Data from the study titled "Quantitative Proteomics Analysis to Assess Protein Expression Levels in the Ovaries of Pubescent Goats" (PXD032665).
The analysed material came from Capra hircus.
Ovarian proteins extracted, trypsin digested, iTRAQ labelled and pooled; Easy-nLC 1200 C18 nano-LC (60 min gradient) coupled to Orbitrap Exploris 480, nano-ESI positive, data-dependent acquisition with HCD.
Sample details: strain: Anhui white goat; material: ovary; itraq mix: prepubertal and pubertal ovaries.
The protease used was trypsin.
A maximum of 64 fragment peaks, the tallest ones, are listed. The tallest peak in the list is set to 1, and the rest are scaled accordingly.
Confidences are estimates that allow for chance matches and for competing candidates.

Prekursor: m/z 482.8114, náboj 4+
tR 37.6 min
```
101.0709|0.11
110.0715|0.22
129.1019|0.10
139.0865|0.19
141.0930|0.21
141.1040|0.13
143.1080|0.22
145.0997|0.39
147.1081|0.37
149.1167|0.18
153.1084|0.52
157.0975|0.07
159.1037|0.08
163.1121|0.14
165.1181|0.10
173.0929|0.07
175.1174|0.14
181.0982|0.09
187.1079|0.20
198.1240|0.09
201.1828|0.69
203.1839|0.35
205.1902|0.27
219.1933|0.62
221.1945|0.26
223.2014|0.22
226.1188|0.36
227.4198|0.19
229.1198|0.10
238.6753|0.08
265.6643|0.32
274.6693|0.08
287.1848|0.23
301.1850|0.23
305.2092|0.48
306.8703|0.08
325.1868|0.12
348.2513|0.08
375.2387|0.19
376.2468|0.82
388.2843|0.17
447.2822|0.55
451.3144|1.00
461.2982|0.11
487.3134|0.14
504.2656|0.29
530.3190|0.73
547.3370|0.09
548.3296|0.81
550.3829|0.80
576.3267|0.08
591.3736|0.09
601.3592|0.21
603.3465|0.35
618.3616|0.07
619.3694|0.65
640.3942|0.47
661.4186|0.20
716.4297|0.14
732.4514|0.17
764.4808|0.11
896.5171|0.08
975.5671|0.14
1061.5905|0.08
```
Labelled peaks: 451.3144 is y1 +K(itraq8), 550.3829 is y2 +V, 764.4808 is y4 +DV, 376.2468 is b1 +(itraq8)-A, 447.2822 is b2 +A, 548.3296 is b3 +T, 619.3694 is b4 +A, 732.4514 is b5 +L, 640.3942 is b7++ +K(itraq8)D, 530.3190 is b3-H2O, 601.3592 is b4-H2O, 348.2513 is a1, 591.3736 is a4, 661.4186 is int. LK(itraq8)D, 305.2092 is whole tag
Candidate: (itraq8)-AATALK(itraq8)DVVK(itraq8)
How sure: 0.99
Modified residues: an iTRAQ 8-plex tag on the N-terminus, an iTRAQ 8-plex tag on K6 and an iTRAQ 8-plex tag on K10 | Monoisotopic mass: 1927.2234 Da | Error: -3.6 ppm | Bond coverage: 9 of 9 | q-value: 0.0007 | Order not fixed by the main ion series: none